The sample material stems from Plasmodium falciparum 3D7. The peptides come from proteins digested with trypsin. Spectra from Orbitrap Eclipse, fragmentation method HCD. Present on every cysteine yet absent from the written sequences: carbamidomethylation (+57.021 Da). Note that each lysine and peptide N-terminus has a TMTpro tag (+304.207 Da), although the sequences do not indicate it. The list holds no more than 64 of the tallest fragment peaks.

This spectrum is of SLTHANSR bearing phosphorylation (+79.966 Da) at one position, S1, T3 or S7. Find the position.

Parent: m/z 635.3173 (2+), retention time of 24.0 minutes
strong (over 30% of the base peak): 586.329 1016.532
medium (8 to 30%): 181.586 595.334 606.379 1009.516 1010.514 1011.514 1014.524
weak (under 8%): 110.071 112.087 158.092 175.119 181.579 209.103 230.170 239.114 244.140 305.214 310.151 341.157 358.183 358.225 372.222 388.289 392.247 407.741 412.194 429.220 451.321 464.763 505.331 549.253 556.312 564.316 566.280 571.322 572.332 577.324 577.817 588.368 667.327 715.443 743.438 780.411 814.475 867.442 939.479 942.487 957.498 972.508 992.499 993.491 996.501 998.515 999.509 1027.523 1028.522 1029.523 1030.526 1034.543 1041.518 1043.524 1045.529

The site turns out to be S7: SLTHANS[Phospho]R. Putting the modification on S7 matches b4(2+) at 372.222, b3 at 606.379 and b4 at 743.438; putting it on T3 does not. The fragment evidence, b4(2+) at 372.222, b3 at 606.379 and b4 at 743.438, agrees with S7 but not with S1.

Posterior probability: 0.99
Matched peaks: 175.119 is y1 | 392.247 is b1 | 505.331 is b2 | 606.379 is b3 | 743.438 is b4 | 372.222 is b4(2+) | 814.475 is b5 | 407.741 is b5(2+) | 464.763 is b6(2+) | 158.092 is y1-NH3 | 244.140 is y2-H3PO4 | 358.183 is y3-H3PO4 | 429.220 is y4-H3PO4 | 566.280 is y5-H3PO4 | 667.327 is y6-H3PO4 | 780.411 is y7-H3PO4 | 588.368 is b3-H2O | 715.443 is a4 | 586.329 is p-H3PO4(2+) | 209.103 is int. HA | 239.114 is int. TH | 310.151 is int. THA | 110.071 is imm H | 112.087 is imm R-NH3 | 305.214 is cleaved tag